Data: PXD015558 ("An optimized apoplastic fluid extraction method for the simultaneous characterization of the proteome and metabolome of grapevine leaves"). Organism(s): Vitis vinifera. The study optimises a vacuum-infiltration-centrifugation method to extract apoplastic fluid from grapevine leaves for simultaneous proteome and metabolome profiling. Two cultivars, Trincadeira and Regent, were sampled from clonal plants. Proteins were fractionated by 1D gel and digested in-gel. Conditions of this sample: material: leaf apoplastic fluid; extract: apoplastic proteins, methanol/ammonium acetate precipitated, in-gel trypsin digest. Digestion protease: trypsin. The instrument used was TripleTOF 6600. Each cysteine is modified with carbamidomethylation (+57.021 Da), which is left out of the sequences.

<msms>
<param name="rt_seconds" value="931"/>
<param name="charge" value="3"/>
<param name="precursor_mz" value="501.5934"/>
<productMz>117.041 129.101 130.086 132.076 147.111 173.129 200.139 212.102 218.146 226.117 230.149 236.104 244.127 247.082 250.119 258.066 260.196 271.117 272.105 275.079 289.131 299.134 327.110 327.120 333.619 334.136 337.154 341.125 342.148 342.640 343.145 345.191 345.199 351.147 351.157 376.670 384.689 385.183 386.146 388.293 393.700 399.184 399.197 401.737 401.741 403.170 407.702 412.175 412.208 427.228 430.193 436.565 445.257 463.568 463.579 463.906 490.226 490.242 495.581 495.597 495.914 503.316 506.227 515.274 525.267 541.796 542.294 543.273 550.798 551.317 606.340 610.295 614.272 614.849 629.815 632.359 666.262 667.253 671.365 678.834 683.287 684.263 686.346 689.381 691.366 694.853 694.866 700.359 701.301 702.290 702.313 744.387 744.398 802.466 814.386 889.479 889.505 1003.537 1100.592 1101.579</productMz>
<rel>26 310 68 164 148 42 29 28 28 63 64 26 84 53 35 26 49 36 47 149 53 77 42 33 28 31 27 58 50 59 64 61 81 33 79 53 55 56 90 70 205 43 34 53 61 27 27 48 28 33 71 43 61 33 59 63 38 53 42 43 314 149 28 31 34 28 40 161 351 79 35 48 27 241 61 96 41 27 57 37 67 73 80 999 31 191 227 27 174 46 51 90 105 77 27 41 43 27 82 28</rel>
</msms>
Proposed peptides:
1. NCKPNSLGEDKIK (99%)
Theoretical neutral mass: 1501.7559 Da
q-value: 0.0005
Precursor neutral mass: 1501.758 Da
Order not fixed by the main ion series: none
Ions assigned:
ion	m/z
y1-H2O	129.101
y1-NH3	130.086
y1	147.111
PN internal	212.102
DK internal	244.127
a2	247.082
y2	260.196
b2	275.079
CK internal	289.131
b5-NH3 2+	299.134
b6-H2O 2+	342.148
b6-NH3 2+	342.640
y6 2+	345.199
b6 2+	351.157
b3-NH3	386.146
y3	388.293
b7-NH3 2+	399.184
y7 2+	401.737
b3	403.170
b7 2+	407.702
KPNS internal	427.228
GEDK internal	430.193
y8 2+	445.257
y12 3+	463.579
y12 3+ 13C	463.906
precursor-H2O 3+	495.581
precursor-NH3 3+	495.914
y4	503.316
y10-H2O 2+	541.796
y10-NH3 2+	542.294
y10 2+	550.798
y11-NH3 2+	606.340
b5	614.272
y11 2+	614.849
y5	632.359
y6-H2O	671.365
b12 2+	678.834
b6-H2O	683.287
b6-NH3	684.263
y12-NH3 2+	686.346
y6	689.381
y12 2+	694.866
b6	701.301
b6 13C	702.313
y7	802.466
b7	814.386
y8	889.505
y9	1003.537
y10	1100.592
y10 13C	1101.579